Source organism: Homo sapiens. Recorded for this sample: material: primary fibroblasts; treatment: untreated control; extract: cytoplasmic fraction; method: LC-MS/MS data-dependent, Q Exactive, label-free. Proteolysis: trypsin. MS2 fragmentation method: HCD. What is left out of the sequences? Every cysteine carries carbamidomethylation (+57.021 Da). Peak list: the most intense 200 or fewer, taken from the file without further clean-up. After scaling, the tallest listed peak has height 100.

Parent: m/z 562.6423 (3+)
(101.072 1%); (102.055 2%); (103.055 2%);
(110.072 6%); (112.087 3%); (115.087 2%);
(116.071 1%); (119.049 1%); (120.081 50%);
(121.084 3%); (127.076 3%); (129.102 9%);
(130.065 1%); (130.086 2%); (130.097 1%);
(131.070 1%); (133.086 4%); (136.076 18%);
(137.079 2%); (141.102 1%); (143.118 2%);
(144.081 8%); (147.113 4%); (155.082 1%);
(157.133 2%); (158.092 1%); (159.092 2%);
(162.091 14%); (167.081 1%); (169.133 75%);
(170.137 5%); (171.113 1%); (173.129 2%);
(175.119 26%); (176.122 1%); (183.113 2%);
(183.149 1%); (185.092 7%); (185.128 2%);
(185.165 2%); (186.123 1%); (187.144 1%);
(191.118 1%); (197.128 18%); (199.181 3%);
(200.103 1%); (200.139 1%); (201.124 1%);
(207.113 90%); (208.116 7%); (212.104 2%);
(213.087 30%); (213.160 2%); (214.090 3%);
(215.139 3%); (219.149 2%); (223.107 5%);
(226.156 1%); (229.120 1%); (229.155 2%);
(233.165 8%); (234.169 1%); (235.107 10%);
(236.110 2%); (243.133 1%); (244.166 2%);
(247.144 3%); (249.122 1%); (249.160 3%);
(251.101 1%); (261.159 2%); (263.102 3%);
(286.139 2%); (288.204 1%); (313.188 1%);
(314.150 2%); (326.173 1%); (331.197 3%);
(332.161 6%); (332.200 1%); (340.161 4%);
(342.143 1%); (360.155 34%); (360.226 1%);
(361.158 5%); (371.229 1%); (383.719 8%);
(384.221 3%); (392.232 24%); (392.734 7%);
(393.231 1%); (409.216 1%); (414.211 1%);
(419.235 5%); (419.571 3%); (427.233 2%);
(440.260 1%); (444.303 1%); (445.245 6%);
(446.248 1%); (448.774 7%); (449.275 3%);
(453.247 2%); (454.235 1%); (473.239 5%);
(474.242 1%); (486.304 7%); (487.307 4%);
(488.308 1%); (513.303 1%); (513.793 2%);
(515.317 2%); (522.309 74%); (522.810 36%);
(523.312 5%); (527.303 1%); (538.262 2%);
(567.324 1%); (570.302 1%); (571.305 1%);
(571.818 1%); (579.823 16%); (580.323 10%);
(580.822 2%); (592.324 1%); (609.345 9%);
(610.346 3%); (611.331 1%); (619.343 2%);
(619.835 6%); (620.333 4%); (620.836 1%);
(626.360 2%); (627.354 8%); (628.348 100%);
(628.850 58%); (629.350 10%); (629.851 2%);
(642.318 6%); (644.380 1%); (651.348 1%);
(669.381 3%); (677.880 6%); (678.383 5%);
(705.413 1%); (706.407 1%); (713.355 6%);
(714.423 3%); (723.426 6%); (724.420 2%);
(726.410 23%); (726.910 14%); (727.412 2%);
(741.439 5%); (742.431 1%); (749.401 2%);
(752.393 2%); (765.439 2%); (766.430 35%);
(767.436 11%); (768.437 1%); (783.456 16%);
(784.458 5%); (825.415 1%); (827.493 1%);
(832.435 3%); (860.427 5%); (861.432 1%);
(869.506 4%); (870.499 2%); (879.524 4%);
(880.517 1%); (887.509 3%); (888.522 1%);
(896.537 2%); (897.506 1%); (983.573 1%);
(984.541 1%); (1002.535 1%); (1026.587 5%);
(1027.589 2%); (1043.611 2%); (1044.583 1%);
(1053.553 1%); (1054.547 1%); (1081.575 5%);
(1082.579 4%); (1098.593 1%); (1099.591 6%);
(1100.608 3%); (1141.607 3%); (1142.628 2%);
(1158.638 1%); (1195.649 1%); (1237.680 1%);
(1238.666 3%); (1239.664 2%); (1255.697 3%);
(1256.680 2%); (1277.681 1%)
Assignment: SFPVPDFLPNQLRR (0.99)
Formula: C78H120N22O20
Theoretical neutral mass: 1684.9049 Da
Intensity explained: 77%
Bond coverage: 9 of 13
Source protein: Prolyl 3-hydroxylase 3 (P3H3, Q8IVL6)
Residues: 308-321
Taxon: Homo sapiens
Residues the ladder does not order: S1-F2, P9-Q11, L12-R13
Annotation: 101.072 (Q immonium); 112.087 (R-NH3 immonium); 120.081 (F immonium); 121.084 (F immonium isotope); 158.092 (y1-NH3); 169.133 (int(PV-CO)); 170.137 (int(PV-CO) isotope); 175.119 (y1); 176.122 (y1 isotope); 185.092 (int(PD-CO)); 197.128 (int(PV)); 207.113 (a2); 208.116 (a2 isotope); 212.104 (int(PN)); 213.087 (int(PD)); 214.090 (int(PD) isotope); 233.165 (int(FL-CO)); 234.169 (int(FL-CO) isotope); 235.107 (b2); 236.110 (b2 isotope); 261.159 (int(FL)); 263.102 (int(DF)); 314.150 (b3-H2O); 332.161 (b3); 340.161 (int(PNQ)); 360.155 (int(PDF)); 361.158 (int(PDF) isotope); 383.719 (y6-NH3^2+); 384.221 (y6-NH3^2+ isotope); 392.232 (y6^2+); 392.734 (y6^2+ isotope); 440.260 (y7-NH3^2+); 444.303 (y3); 448.774 (y7^2+); 449.275 (y7^2+ isotope); 453.247 (int(LPNQ)); 473.239 (int(PDFL)); 474.242 (int(PDFL) isotope); 513.793 (y8-NH3^2+); 522.309 (y8^2+); 522.810 (y8^2+ isotope); 523.312 (y8^2+ 2nd isotope); 571.305 (y9-NH3^2+); 579.823 (y9^2+); 580.323 (y9^2+ isotope); 580.822 (y9^2+ 2nd isotope); 609.345 (int(PNQLR)); 610.346 (int(PNQLR) isotope); 619.343 (y10-H2O^2+); 619.835 (y10-NH3^2+); 620.333 (y10-NH3^2+ isotope); 620.836 (y10-NH3^2+ 2nd isotope); 628.348 (y10^2+); 628.850 (y10^2+ isotope); 629.350 (y10^2+ 2nd isotope); 629.851 (y10^2+ 3rd isotope); 669.381 (y5-NH3); 677.880 (y11^2+); 678.383 (y11^2+ isotope); 726.410 (y12^2+); 726.910 (y12^2+ isotope); 727.412 (y12^2+ 2nd isotope); 766.430 (y6-NH3); 767.436 (y6-NH3 isotope); 768.437 (y6-NH3 2nd isotope); 783.456 (y6); 784.458 (y6 isotope); 896.537 (y7); 1026.587 (y8-NH3); 1027.589 (y8-NH3 isotope); 1043.611 (y8); 1141.607 (y9-NH3); 1158.638 (y9); 1237.680 (y10-H2O); 1238.666 (y10-NH3); 1239.664 (y10-NH3 isotope); 1255.697 (y10)